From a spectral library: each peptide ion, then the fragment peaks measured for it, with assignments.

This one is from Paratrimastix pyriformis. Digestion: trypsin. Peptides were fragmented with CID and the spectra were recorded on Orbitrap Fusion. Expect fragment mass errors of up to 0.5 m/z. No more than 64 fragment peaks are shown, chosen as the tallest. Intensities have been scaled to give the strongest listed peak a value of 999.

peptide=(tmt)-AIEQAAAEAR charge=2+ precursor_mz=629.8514
186.19 , 16
201.26 , 14
229.25 , 65 = y2-NH3
230.29 , 175
246.25 , 590 = y2
272.24 , 20
273.22 , 97 = a1
301.27 , 246 = b1
336.27 , 48
340.29 , 41
358.24 , 22 = y3-NH3
371.76 , 127
375.26 , 16 = y3
386.38 , 65 = a2
407.29 , 110
411.18 , 18
414.31 , 184 = b2
429.18 , 28 = y4-NH3
442.82 , 59
446.23 , 29 = y4
500.21 , 21 = y5-NH3
515.27 , 34 = a3
517.32 , 87 = y5
543.34 , 318 = b3
544.42 , 17 = b3 M+1
560.32 , 17
571.19 , 16
588.32 , 98 = y6
597.81 , 14
608.78 , 78
620.99 , 245 = precursor-H2O++
643.29 , 20
671.35 , 190 = b4
698.33 , 24 = y7-H2O
699.38 , 44 = y7-NH3
714.45 , 26 = a5
716.34 , 250 = y7
717.42 , 22 = y7 M+1
742.41 , 224 = b5
743.51 , 17 = b5 M+1
785.52 , 13
813.52 , 302 = b6
827.45 , 35 = y8-H2O
845.47 , 302 = y8
866.32 , 37
867.21 , 33
884.52 , 300 = b7
885.69 , 21 = b7 M+1
958.63 , 352 = y9
985.57 , 67 = a8
996.50 , 16
1012.91 , 28
1013.70 , 999 = b8
1015.44 , 60
1029.52 , 115
1030.35 , 30
1083.68 , 38
1084.72 , 169 = b9
1086.74 , 38
1100.69 , 195
1101.62 , 176
1102.63 , 118
1103.66 , 163
1104.80 , 274
Conf.: secure

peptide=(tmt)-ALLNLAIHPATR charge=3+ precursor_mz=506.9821
217.28 , 42
247.10 , 72
248.09 , 73
291.38 , 120 = y5++
347.50 , 86 = y6++
376.30 , 170
377.61 , 175
383.27 , 58 = y7++
413.25 , 133 = b6++
414.13 , 41
440.13 , 60
444.26 , 600 = y4
445.30 , 76 = y4 M+1
448.29 , 56
451.18 , 47
453.00 , 83
454.13 , 55
462.46 , 209
470.56 , 44
472.54 , 44
475.37 , 47
479.87 , 41
485.33 , 53
489.04 , 126
490.15 , 40
491.09 , 79
491.99 , 45
494.74 , 45
496.42 , 44
498.01 , 999
499.73 , 68
500.99 , 106 = precursor-H2O+++
521.57 , 37
524.33 , 54
538.33 , 260 = b8++
547.92 , 46
550.66 , 85
559.16 , 90
569.50 , 50
571.45 , 52
578.36 , 74
581.34 , 413 = y5
582.30 , 72 = y5 M+1
589.66 , 66
594.45 , 39
597.09 , 51
597.71 , 42
603.45 , 279
605.71 , 53
615.02 , 114
638.03 , 178
639.98 , 53
641.44 , 275 = b4
647.73 , 43
657.39 , 38
667.32 , 56
694.20 , 107
694.99 , 93
754.22 , 39
765.20 , 114
766.27 , 71
797.44 , 82
825.50 , 178 = b6
938.59 , 157 = b7
Conf.: secure

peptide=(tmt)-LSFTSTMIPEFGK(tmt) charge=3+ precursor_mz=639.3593
199.10 , 27
227.16 , 63
346.20 , 13
374.28 , 64
376.32 , 59 = y1
394.87 , 21
403.07 , 13
403.81 , 999 = y5++
404.66 , 26
415.71 , 21
424.85 , 25 = b6-H2O++
432.33 , 13
433.34 , 317 = y2
434.26 , 23 = y2 M+1
460.26 , 63 = y6++
473.39 , 36
488.95 , 17
490.26 , 202 = b7-H2O++
491.02 , 31
498.49 , 19
499.30 , 210 = b7++
499.97 , 16
530.32 , 66
536.17 , 15
545.31 , 35
546.94 , 24 = b8-H2O++
555.77 , 822 = b8++
556.57 , 47
572.17 , 27
573.77 , 38
580.36 , 171 = y3
581.32 , 19 = y3 M+1
589.89 , 166
590.69 , 13
601.21 , 24
601.95 , 22
604.34 , 43 = b9++
621.76 , 14
622.40 , 13
626.10 , 18
627.41 , 70
630.64 , 45
658.22 , 44
668.84 , 41 = b10++
693.50 , 103
694.29 , 15
709.45 , 42 = y4
722.28 , 47
742.36 , 211 = b11++
743.55 , 18
770.94 , 79 = b12++
788.35 , 14
805.42 , 25
806.56 , 846 = y5
814.52 , 19
848.47 , 34 = b6-H2O
866.49 , 51 = b6
884.21 , 20
919.81 , 22
996.53 , 13
997.69 , 244 = b7
1109.83 , 14
1110.70 , 491 = b8
1111.57 , 99 = b8 M+1
Conf.: secure

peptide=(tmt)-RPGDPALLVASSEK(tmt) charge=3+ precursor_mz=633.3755
230.30 , 22
270.53 , 25
287.72 , 28
292.33 , 127
296.71 , 22 = y3++
327.64 , 29
328.30 , 691 = b4++
369.26 , 34
376.35 , 204 = y1
395.22 , 24
412.19 , 28
424.15 , 80
425.04 , 69
454.76 , 39
460.20 , 29
468.82 , 175 = b7++
481.88 , 27 = y7++
505.35 , 208 = y2
511.31 , 47
525.34 , 676 = b8++
526.32 , 24
560.72 , 48
565.33 , 21
574.14 , 29
574.87 , 964 = b9++
580.35 , 21
592.30 , 296 = y3
593.35 , 29 = y3 M+1
597.76 , 21
599.88 , 62
601.45 , 78
610.41 , 999 = b10++
611.98 , 86
621.34 , 138
622.40 , 34
624.33 , 35
627.37 , 82
644.81 , 63
653.95 , 267 = b11++
655.34 , 155 = b4
661.87 , 21
679.35 , 577 = y4
680.34 , 42 = y4 M+1
688.49 , 127 = b12-H2O++
697.47 , 101 = b12++
732.26 , 38
749.81 , 21
750.44 , 568 = y5
751.73 , 31
752.89 , 46
761.87 , 172 = b13++
823.42 , 25 = b6
825.89 , 31
849.49 , 190 = y6
870.98 , 66
872.25 , 34
936.63 , 69 = b7
962.60 , 55 = y7
1049.66 , 77 = b8
1107.71 , 41
1108.55 , 21
1148.76 , 22 = b9
1243.94 , 337 = y10
1245.23 , 25
Conf.: secure

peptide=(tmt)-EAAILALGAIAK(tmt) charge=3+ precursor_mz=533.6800
230.34 , 15
364.17 , 16
375.60 , 55
376.34 , 547 = y1
377.26 , 31 = y1 M+1
399.79 , 67 = b6++
429.33 , 24 = y2-H2O
446.33 , 29
447.37 , 550 = y2
448.28 , 46 = y2 M+1
456.29 , 106 = b7++
457.14 , 11
484.84 , 248 = b8++
485.64 , 26
501.30 , 10 = b3
519.52 , 16
520.40 , 640 = b9++
524.85 , 28
527.73 , 11
542.38 , 13
559.34 , 11
560.40 , 144 = y3
561.55 , 17 = y3 M+1
562.97 , 14
575.28 , 11
576.25 , 52
576.94 , 901 = b10++
578.23 , 13
611.59 , 28
612.49 , 999 = b11++
614.55 , 18
631.46 , 31 = y4
688.43 , 75 = y5
689.53 , 12 = y5 M+1
727.39 , 15
791.41 , 10
798.62 , 56 = b6
1039.69 , 21 = b9
Conf.: secure